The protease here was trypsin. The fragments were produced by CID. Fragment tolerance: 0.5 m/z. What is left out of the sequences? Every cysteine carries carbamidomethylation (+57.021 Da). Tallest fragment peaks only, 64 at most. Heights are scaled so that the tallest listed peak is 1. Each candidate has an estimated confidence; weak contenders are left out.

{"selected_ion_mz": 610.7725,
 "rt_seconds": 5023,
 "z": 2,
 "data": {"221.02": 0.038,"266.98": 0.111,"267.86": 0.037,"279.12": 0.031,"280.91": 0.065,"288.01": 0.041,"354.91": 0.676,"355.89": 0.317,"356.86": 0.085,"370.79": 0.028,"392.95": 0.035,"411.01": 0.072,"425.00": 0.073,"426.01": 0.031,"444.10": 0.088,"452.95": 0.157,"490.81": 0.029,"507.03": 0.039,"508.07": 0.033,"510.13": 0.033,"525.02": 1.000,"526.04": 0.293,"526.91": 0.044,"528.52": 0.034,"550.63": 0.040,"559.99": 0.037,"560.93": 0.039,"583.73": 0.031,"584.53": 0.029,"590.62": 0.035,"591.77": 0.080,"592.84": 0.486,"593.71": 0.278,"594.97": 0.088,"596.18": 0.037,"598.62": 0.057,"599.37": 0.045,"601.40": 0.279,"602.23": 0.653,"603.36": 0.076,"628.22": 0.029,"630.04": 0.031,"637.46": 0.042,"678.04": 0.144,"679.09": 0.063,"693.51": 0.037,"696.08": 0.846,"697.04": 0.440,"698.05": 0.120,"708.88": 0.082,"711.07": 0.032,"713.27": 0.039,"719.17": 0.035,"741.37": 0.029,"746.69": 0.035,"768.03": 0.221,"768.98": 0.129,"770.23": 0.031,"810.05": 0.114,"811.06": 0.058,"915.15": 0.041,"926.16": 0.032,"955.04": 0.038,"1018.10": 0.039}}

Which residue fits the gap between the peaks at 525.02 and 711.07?
Observed difference: 186.05. Matching residue: tryptophan (W). Residue mass: 186.08.

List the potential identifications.
ASFFGWNGSTF
Estimated confidence: very strong, 99%

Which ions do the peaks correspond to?
y2 (266.98) | b3-18 (288.01) | y4-18 (392.95) | y4 (411.01) | a4 (425.00) | b4 (452.95) | y5-18 (507.03) | b5 (510.13) | y5 (525.02) | y5 13C (526.04) | parent-18^2 (601.40) | b6-18 (678.04) | b6-18 13C (679.09) | b6 (696.08) | b6 13C (697.04) | y6 (711.07) | y7 (768.03) | y7 13C (768.98) | b7 (810.05) | b7 13C (811.06) | y8 (915.15)

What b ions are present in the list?
b4, b5, b6 and b7.

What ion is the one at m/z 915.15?
m/z 915.15 is assigned as y8, that is, the last 8 residues (FGWNGSTF), charge 1+.

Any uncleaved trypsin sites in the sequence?
No missed cleavages.

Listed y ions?
y2, y4, y5, y6, y7 and y8.